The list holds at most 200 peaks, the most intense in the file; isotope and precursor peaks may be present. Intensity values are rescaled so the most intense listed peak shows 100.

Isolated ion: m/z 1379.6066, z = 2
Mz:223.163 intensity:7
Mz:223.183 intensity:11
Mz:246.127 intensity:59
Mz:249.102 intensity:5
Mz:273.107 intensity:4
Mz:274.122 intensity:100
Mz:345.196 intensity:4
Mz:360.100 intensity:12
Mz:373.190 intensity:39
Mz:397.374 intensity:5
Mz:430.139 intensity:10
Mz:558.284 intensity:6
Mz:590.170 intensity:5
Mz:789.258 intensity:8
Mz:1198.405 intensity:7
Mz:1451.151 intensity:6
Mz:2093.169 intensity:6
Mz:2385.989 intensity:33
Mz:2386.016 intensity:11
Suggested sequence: C[Carbamidomethyl]LVPGC[Carbamidomethyl]DC[Carbamidomethyl]AQYMDKIETIDEDLL
Chance of being right: 60%
Competing matches: nothing close
Interpreted peaks: 246.127 = a2, 274.122 = b2, 345.196 = a3, 373.190 = b3, 430.139 = int. PGC[Carbamidomethyl]D, 590.170 = int. PGC[Carbamidomethyl]DC[Carbamidomethyl], 2386.016 = y20

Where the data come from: Sample source (organism): Nitrososphaera viennensis EN76. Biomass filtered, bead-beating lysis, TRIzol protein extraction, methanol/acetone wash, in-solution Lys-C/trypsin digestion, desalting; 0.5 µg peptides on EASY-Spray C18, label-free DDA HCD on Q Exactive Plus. Recorded for this sample: strain: EN76; material: cells; treatment: copper limitation (TETA chelator); time: 13 days; extract: TRIzol protein extract. Enzyme: trypsin. Spectra from Q Exactive Plus. Note that fragments of known charge are reported as if singly charged.